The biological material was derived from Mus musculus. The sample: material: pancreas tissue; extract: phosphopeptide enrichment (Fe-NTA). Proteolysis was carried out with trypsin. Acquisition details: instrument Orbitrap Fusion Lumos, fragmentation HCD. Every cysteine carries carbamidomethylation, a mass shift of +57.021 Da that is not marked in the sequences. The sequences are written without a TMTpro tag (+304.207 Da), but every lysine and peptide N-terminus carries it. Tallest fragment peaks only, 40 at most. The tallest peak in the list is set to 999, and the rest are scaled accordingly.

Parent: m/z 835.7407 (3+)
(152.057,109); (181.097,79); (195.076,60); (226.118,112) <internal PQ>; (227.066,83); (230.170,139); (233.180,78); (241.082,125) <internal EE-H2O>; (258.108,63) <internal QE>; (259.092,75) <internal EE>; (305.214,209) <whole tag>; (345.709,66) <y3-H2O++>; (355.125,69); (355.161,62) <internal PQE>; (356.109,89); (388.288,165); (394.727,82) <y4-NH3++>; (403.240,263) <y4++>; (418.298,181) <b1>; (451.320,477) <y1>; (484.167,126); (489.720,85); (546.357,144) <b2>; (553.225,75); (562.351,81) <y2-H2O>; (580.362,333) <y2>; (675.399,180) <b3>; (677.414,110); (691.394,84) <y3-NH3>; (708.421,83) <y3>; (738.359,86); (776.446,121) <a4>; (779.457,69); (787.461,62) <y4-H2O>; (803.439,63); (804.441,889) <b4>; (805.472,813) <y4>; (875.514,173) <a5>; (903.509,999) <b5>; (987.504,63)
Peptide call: LQEEVPS(ph)EEQM(ox)PQEK
Certainty: near certain, 99%
Close rivals: none in contention
PTMs: phosphorylation on S7 and oxidation on M11
Precursor mass error: -0.0 ppm
Bonds covered: 9 of 14
Protein: Golgi membrane protein 1 (Golm1, Q91XA2)
Position in protein: 207-221
Protein's organism: Mus musculus
Observed mass: 2504.200 Da
Order taken from the database: P6-M11